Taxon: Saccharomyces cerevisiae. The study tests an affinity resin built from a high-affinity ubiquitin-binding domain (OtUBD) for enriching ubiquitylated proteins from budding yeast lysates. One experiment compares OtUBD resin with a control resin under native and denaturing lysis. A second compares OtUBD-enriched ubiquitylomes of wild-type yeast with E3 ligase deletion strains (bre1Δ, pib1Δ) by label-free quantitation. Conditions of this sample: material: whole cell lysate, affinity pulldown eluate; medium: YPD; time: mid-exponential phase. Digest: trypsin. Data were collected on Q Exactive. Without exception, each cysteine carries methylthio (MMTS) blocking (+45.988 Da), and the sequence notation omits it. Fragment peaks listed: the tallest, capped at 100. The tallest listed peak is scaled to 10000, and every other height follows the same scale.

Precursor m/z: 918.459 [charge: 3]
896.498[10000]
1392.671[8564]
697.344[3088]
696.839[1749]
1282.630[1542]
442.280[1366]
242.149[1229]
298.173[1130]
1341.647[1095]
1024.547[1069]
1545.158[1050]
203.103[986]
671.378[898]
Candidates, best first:
  AKEDDLQLADTASIEEQPQTQGPIR (strong)
Mods: none | Molecular formula: C115H189N33O45 | Monoisotopic mass: 2752.3515 Da | Share of listed intensity explained: 51% | Protein's organism: Saccharomyces cerevisiae | Neutral mass: 2752.355 Da | Residues the ladder does not order: K2-I14, P18-Q19, T20-Q21, G22-R25
Ions assigned:
- 442.280: y(4)
- 671.378: y(6)
- 896.498: y(8)
- 1024.547: y(9)
- 1282.630: y(11)
- 1341.647: y(24)++
- 242.149: internal LQ